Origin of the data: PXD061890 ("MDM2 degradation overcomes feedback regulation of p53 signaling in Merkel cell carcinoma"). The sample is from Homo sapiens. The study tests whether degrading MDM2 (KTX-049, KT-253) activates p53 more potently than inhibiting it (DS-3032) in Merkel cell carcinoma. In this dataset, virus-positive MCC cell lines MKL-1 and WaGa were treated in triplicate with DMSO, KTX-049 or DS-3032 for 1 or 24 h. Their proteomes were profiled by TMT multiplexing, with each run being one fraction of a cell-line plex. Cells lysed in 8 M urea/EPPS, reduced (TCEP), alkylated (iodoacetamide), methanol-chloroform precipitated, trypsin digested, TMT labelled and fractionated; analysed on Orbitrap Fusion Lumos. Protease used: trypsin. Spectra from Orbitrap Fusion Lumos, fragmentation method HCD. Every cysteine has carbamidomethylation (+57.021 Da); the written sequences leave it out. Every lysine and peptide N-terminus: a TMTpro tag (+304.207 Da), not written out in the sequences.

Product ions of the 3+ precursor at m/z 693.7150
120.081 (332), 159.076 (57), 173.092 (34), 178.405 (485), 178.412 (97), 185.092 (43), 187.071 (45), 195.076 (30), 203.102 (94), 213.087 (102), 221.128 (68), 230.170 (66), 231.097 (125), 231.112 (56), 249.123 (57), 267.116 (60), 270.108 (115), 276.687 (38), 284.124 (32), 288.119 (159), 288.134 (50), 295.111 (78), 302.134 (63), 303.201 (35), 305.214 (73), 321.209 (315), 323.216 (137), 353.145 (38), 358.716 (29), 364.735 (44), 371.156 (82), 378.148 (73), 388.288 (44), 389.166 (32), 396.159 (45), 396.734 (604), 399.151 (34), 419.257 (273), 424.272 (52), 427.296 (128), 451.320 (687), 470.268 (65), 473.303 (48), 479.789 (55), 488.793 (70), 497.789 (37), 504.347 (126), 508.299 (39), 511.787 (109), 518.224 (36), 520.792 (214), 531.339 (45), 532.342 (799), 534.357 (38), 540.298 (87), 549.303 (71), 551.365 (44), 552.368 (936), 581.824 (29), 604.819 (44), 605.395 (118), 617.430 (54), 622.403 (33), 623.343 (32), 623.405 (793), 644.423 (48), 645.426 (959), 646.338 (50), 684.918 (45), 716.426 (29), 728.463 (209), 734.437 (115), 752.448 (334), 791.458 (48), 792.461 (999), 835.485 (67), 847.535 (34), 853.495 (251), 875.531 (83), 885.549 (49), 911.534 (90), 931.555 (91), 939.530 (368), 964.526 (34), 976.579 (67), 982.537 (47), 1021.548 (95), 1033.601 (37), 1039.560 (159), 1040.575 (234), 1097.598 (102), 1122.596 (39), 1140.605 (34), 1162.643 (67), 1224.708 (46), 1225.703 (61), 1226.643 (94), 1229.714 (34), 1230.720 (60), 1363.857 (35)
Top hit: NILM(+15.99)FTGETEATK
How sure: very high, 99%
Elemental formula: C79[13C]14H153N17[15N]4O29S; Theoretical neutral mass: 2078.1215 Da; Precursor error: +0.8 ppm; Matched intensity: 72%; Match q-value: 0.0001; Source protein: RNA polymerase-associated protein CTR9 homolog (CTR9, Q6PD62); Residues the ladder does not order: none
Peak labels: 120.081 (imm(F)) | 159.076 (internal TG) | 173.092 (internal AT) | 187.071 (internal GE) | 203.102 (internal ET-CO) | 213.087 (internal ET-H2O) | 221.128 (internal FT-CO) | 231.097 (internal ET) | 231.112 (internal FT-H2O) | 249.123 (internal FT) | 267.116 (internal M(+15.99)F-CO) | 270.108 (internal TGE-H2O) | 276.687 (y2++) | 284.124 (internal TEA-H2O) | 288.119 (internal TGE) | 295.111 (internal M(+15.99)F) | 302.134 (internal TEA) | 303.201 (y3-H2O++) | 305.214 (tag ion) | 378.148 (internal M(+15.99)FT-H2O) | 389.166 (internal TGET) | 396.159 (internal M(+15.99)FT) | 419.257 (b1+) | 451.320 (y1+) | 504.347 (a2+) | 532.342 (b2+) | 534.357 (y2-H2O+) | 552.368 (y2+) | 605.395 (y3-H2O+) | 617.430 (a3+) | 623.405 (y3+) | 645.426 (b3+) | 728.463 (b4-CH4SO+) | 734.437 (y4-H2O+) | 752.448 (y4+) | 792.461 (b4+) | 835.485 (y5-H2O+) | 853.495 (y5+) | 875.531 (b5-CH4SO+) | 911.534 (a5+) | 939.530 (b5+) | 964.526 (y6-H2O+) | 976.579 (b6-CH4SO+) | 982.537 (y6+) | 1021.548 (y7-H2O+) | 1033.601 (b7-CH4SO+) | 1039.560 (y7+) | 1040.575 (b6+) | 1097.598 (b7+) | 1122.596 (y8-H2O+) | 1140.605 (y8+) | 1162.643 (b8-CH4SO+) | 1226.643 (b8+)